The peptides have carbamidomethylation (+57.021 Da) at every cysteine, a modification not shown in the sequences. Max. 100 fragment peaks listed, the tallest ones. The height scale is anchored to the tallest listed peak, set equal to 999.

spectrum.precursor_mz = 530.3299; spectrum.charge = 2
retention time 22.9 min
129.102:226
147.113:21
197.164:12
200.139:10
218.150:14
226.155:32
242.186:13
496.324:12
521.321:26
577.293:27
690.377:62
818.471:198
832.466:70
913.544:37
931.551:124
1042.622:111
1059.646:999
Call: KIKLSNGTAK - secure, 99%
Modifications: none | Chemical formula: C46H86N14O14 | Explained intensity: 88% | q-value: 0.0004 | Measured neutral mass: 1058.645 Da
Assignments:
129.102	y1-H2O
147.113	y1
200.139	y2-H2O
218.150	y2
242.186	b2
521.321	p-H2O²⁺
577.293	y6
690.377	y7
818.471	y8
913.544	b9
931.551	y9
1059.646	p

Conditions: organism=Homo sapiens. The peptides were measured without protease digestion. Instrument: Orbitrap Fusion Lumos.